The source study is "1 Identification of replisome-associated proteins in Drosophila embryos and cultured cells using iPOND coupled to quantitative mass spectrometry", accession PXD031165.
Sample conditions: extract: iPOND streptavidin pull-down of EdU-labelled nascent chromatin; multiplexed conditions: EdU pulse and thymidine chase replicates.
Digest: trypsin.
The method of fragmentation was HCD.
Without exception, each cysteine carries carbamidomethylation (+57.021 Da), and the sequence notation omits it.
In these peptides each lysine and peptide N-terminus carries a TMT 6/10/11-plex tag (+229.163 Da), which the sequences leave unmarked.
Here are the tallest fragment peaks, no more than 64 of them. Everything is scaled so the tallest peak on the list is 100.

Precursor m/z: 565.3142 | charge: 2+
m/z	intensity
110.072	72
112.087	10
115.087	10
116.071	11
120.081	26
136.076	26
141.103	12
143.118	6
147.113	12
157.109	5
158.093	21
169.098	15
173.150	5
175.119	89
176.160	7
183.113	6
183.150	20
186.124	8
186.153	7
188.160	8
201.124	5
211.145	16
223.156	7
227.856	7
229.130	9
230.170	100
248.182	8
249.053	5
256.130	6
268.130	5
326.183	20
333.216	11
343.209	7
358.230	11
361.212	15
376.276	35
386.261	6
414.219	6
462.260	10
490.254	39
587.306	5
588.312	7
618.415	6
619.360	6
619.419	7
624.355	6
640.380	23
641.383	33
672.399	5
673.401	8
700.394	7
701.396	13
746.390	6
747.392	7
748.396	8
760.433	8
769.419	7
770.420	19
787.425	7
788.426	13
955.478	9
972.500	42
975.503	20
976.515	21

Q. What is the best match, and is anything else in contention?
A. MEPLSPAR
Match confidence: 0.99

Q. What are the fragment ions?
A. 175.119 is y1 +R; 343.209 is y3 +PA; 640.380 is y6 +PLS; 769.419 is y7 +E; 361.212 is b1 +M; 490.254 is b2 +E; 587.306 is b3 +P; 700.394 is b4 +L; 787.425 is b5 +S; 157.109 is y1-H2O; 158.093 is y1-NH3; 229.130 is y2-NH3; 326.183 is y3-NH3; 333.216 is a1; 462.260 is a2; 672.399 is a4; 256.130 is int SPA; 112.087 is R-NH3 immonium; 230.170 is whole tag